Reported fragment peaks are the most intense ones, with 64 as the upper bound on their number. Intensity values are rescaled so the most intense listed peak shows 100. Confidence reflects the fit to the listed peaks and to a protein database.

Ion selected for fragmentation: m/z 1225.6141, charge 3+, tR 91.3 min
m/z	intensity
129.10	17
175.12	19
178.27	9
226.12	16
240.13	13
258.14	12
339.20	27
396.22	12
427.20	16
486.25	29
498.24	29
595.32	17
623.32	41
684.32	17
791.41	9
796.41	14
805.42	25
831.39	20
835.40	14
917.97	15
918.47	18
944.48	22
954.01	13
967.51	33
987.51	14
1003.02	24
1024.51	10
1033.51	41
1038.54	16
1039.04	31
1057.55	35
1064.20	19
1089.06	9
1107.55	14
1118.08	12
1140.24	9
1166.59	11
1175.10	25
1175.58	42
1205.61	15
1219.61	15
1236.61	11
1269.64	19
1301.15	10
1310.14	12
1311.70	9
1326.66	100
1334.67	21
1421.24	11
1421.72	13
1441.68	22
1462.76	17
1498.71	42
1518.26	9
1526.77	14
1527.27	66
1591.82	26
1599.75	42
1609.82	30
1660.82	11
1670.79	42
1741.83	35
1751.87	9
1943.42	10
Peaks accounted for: y1 (175.12) | y3 (427.20) | y4 (498.24) | y5 (684.32) | y6 (831.39) | y7 (944.48) | y8 (1057.55) | y10 (1269.64) | y11 (1326.66) | y12 (1441.68) | y13 (1498.71) | y14 (1599.75) | y15 (1670.79) | y16 (1741.83) | y19 2+ (1033.51) | y27 2+ (1526.77) | b2 (258.14) | b4 (486.25) | b5 (623.32) | b7 (835.40) | b10 (1205.61) | b11 (1334.67) | b12 (1462.76) | b13 (1609.82) | b13 2+ (805.42) | b15 2+ (917.97) | b16 2+ (967.51) | b17 2+ (1003.02) | b18 2+ (1038.54) | b19 2+ (1089.06) | b21 2+ (1175.10) | y19-H2O 2+ (1024.51) | y27-NH3 2+ (1518.26) | b2-H2O (240.13) | b3-H2O (339.20) | b13-H2O (1591.82) | b13-H2O 2+ (796.41) | b21-NH3 2+ (1166.59) | a1 (129.10) | a5 (595.32) | precursor-H2O 3+ (1219.61) | internal PQ (226.12) | internal PQVA (396.22) | b15 2+ isotope (918.47) | b18 2+ isotope (1039.04)
Possible identities:
1. (cam)-VTVEHPDKLEEKFPQVAATGDGPDIIFWAHDR [weak, 55%]
Neutral mass: 3673.820 Da

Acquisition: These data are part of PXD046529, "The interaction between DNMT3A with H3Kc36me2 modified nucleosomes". The material is from Homo sapiens. The proteins had been digested by trypsin. MS instrument: Orbitrap Fusion Lumos.